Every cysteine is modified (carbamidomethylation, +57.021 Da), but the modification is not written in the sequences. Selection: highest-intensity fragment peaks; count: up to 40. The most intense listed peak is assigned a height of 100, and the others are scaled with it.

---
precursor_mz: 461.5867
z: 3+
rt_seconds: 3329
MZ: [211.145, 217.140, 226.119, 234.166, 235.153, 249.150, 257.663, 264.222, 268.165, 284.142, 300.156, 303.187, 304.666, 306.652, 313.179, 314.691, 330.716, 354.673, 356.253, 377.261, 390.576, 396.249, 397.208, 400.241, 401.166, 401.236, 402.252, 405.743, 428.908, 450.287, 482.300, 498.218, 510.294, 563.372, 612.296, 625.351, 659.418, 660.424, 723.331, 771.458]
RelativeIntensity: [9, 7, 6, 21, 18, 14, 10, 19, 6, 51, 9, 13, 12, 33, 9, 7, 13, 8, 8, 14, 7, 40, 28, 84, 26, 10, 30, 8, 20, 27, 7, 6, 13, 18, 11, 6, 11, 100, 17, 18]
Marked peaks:
PL internal 211.145
b2-NH3 217.140
PQ internal 226.119
b2 234.166
b5-H3PO4++ 249.150
y2 264.222
PLG internal 268.165
LGE internal 300.156
b3-H3PO4 303.187
b6-H3PO4++ 313.179
y6++ 330.716
PLGE internal 397.208
b4-H3PO4 400.241
b3 401.166
y4 450.287
b4 498.218
PLGEL internal 510.294
y5 563.372
b6-H3PO4 625.351
y6 660.424
b6 723.331
y7-NH3 771.458
Proposed sequence: AR[+6.0201]S[+79.9663]PPQPLGELK[+4.0251] (very strong, 99%)
Mods: a heavy SILAC label on R2, phosphorylation on S3 and a SILAC label on K12
Theoretical neutral mass: 1381.7364 Da
Mass error: +1.3 ppm
Explained intensity: 61%
Bond coverage: 7 of 11
Protein match: Uncharacterized protein MISP3 (MISP3, Q96FF7)
Taxon: Homo sapiens
Observed mass: 1381.738 Da
Residues whose order the peaks leave open: A1-R2, P5-Q6, G9-E10, L11-K12

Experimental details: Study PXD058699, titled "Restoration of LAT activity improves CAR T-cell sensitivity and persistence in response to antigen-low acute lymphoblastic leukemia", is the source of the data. Derived from Homo sapiens. Sample details: strain: Jurkat (CD22BBz CAR clone) co-incubated with NALM6; material: cells; time: 15 min co-incubation; extract: phosphopeptides (TiO2 and Fe-NTA enrichment); fraction: high pH fraction 11. The protease here was trypsin. The measurements used Q Exactive HF-X as the mass spectrometer and HCD for fragmentation.